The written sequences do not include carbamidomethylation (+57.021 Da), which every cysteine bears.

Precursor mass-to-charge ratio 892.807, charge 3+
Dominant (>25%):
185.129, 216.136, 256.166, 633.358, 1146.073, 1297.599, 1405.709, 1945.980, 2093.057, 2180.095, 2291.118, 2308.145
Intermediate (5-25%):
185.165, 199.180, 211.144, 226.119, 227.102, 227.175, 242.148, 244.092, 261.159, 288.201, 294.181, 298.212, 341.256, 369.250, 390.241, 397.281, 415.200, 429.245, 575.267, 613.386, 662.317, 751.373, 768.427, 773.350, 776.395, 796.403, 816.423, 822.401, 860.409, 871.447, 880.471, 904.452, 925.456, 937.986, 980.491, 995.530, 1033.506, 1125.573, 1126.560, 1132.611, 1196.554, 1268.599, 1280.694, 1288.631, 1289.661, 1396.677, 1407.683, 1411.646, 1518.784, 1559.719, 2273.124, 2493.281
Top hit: IAALQSFADQLISADHYAKPEIFK [secure, 99%]
Modified residues: none
Elemental formula: C124H190N30O36
Calculated monoisotopic mass: 2675.3959 Da
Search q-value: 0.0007
Protein: Spectrin alpha chain, non-erythrocytic 1 (sptan1, A0A8M9PQF2)
Residues: 1504-1527
Protein's organism: Danio rerio
What each peak is: 294.18 is y2+ +FK | 633.36 is y5+ +PEI | 1132.61 is y9+ | 1405.71 is y12+ +SAD | 1518.78 is y13+ +I | 880.47 is y15++ +QL | 937.99 is y16++ +D | 1945.98 is y17+ +A | 2093.06 is y18+ +F | 2180.10 is y19+ +S | 2308.15 is y20+ +Q | 185.13 is b2+ +IA | 256.17 is b3+ +A | 369.25 is b4+ +L | 390.24 is y3-NH3+ | 751.37 is y13-NH3++ | 2291.12 is y20-NH3+ | 1146.07 is y20-NH3++ | 1126.56 is b21-H2O++ | 341.26 is a4+ | 199.18 is internal LI-CO | 227.10 is internal PE | 227.18 is internal LI | 242.15 is internal LQ | 244.09 is internal DQ | 261.16 is internal IF

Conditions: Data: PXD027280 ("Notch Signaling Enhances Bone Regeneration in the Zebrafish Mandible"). The sample comes from Danio rerio. Sample details: material: regenerating mandible tissue. Protease: trypsin. The mass spectrometer was Q Exactive HF. The software merged each recognised isotope cluster into one peak at charge 1.